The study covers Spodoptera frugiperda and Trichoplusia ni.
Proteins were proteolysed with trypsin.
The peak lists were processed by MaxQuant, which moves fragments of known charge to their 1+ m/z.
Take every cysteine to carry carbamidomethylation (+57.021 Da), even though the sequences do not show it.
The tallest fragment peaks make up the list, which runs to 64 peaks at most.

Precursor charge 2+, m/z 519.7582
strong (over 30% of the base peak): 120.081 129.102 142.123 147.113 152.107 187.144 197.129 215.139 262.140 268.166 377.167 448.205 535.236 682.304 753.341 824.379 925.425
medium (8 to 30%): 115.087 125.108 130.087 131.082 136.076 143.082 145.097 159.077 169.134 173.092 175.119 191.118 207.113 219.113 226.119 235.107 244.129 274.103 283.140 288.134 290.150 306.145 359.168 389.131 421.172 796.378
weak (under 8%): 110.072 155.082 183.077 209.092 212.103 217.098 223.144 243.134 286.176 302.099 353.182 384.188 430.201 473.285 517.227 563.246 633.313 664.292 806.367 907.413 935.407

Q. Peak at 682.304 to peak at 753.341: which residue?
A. The difference is 71.037, which corresponds to alanine (A), residue mass 71.037.

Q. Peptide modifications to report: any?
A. No reportable modification.

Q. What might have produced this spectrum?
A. LTAAFSADDK (confidence 99%)

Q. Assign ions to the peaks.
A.
y_1 +K	147.113
y_2 +D	262.140
y_3 +D	377.167
y_4 +A	448.205
y_5 +S	535.236
y_6 +F	682.304
y_7 +A	753.341
y_8 +A	824.379
y_9 +T	925.425
b_2 +LT	215.139
b_3 +A	286.176
y_1-H2O	129.102
y_1-NH3	130.087
y_2-H2O	244.129
y_5-H2O	517.227
y_6-H2O	664.292
y_8-H2O	806.367
y_9-H2O	907.413
b_2-H2O	197.129
b_3-H2O	268.166
a_2	187.144
AA-CO internal	115.087
SA-CO internal	131.082
AA internal	143.082
TA-CO internal	145.097
TA-H2O internal	155.082
SA internal	159.077
TA internal	173.092
AF-CO internal	191.118
FS-CO internal	207.113
FS-H2O internal	217.098
AF internal	219.113
FS internal	235.107
SAD internal	274.103
AFS-H2O internal	288.134
AAF internal	290.150
ADD internal	302.099
AFS internal	306.145
SADD internal	389.131
FSAD internal	421.172
imm. F	120.081

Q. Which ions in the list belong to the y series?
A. y1, y2, y3, y4, y5, y6, y7, y8 and y9.

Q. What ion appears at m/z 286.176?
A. Peak at m/z 286.176, assigned b_3: the first 3 residues (LTA), charge 1+.

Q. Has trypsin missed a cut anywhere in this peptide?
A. There are none.